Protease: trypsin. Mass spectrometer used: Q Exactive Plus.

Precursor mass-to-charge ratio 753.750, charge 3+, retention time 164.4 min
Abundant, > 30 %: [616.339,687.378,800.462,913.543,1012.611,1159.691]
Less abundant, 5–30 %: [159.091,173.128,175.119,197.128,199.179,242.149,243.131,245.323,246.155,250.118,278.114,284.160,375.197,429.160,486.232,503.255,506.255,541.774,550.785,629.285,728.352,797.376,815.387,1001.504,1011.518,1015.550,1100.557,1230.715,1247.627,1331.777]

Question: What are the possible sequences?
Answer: NAKEADVSLTAFVLIALQEAR - 99%

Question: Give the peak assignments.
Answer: 175.12 y1; 246.16 y2; 375.20 y3; 503.26 y4; 616.34 y5; 687.38 y6; 800.46 y7; 913.54 y8; 1012.61 y9; 1159.69 y10; 1230.72 y11; 1331.78 y12; 629.29 b6; 728.35 b7; 815.39 b8; 1100.56 b11; 550.79 b11++; 1247.63 b12; 486.23 y4-NH3; 797.38 b8-H2O; 1011.52 b10-H2O; 506.26 b10-H2O++; 541.77 b11-H2O++; 242.15 internal LQ

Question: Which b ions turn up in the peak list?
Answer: b6, b7, b8, b11 and b12.